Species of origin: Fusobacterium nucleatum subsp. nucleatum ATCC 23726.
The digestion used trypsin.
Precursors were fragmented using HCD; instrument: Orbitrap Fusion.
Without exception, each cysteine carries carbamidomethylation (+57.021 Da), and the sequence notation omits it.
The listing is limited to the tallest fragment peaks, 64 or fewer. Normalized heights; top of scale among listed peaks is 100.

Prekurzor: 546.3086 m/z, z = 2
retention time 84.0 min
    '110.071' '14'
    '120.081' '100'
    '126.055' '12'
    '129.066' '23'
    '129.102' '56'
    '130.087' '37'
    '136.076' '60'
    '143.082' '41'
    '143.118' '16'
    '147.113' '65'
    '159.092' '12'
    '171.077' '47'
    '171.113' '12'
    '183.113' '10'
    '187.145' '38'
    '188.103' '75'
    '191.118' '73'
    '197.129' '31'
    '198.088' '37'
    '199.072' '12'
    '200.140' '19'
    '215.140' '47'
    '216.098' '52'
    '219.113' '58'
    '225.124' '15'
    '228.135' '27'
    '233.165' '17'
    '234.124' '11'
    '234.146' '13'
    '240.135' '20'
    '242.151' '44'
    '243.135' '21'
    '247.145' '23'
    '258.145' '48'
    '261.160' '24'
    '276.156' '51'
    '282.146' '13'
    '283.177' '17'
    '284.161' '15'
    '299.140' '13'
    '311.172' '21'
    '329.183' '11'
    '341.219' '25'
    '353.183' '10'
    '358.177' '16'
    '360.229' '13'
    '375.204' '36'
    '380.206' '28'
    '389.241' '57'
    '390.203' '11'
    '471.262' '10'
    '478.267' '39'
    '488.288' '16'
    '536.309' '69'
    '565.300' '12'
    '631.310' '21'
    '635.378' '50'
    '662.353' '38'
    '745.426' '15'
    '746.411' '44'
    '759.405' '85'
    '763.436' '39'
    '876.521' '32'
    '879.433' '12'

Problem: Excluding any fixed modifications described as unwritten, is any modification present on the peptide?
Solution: No, none.

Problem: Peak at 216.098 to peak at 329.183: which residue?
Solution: The difference is 113.085, which corresponds to leucine or isoleucine (L/I), residue mass 113.084.

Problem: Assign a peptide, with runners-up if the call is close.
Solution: {"NTLQVFLEK": "99%"}

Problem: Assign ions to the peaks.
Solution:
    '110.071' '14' none
    '120.081' '100' Imm-F
    '126.055' '12' none
    '129.066' '23' none
    '129.102' '56' y1-H2O
    '130.087' '37' y1-NH3
    '136.076' '60' none
    '143.082' '41' none
    '143.118' '16' none
    '147.113' '65' y1
    '159.092' '12' none
    '171.077' '47' none
    '171.113' '12' none
    '183.113' '10' none
    '187.145' '38' internal-TL-CO
    '188.103' '75' a2
    '191.118' '73' none
    '197.129' '31' internal-TL-H2O
    '198.088' '37' b2-H2O
    '199.072' '12' b2-NH3
    '200.140' '19' internal-QV-CO
    '215.140' '47' internal-TL
    '216.098' '52' b2
    '219.113' '58' none
    '225.124' '15' internal-LE-H2O
    '228.135' '27' internal-QV
    '233.165' '17' internal-FL-CO
    '234.124' '11' none
    '234.146' '13' none
    '240.135' '20' none
    '242.151' '44' internal-LQ
    '243.135' '21' internal-LE
    '247.145' '23' internal-VF
    '258.145' '48' y2-H2O
    '261.160' '24' internal-FL
    '276.156' '51' y2
    '282.146' '13' none
    '283.177' '17' none
    '284.161' '15' none
    '299.140' '13' none
    '311.172' '21' b3-H2O
    '329.183' '11' b3
    '341.219' '25' internal-LQV
    '353.183' '10' none
    '358.177' '16' none
    '360.229' '13' internal-VFL
    '375.204' '36' internal-QVF
    '380.206' '28' none
    '389.241' '57' y3
    '390.203' '11' internal-FLE
    '471.262' '10' none
    '478.267' '39' none
    '488.288' '16' internal-LQVF
    '536.309' '69' y4
    '565.300' '12' none
    '631.310' '21' none
    '635.378' '50' y5
    '662.353' '38' none
    '745.426' '15' y6-H2O
    '746.411' '44' y6-NH3
    '759.405' '85' none
    '763.436' '39' y6
    '876.521' '32' y7
    '879.433' '12' none

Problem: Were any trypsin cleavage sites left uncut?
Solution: The peptide contains none.

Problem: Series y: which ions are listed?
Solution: y1, y2, y3, y4, y5, y6 and y7.

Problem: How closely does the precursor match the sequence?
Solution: +0.4 ppm, based on a calculated m/z of 546.3084.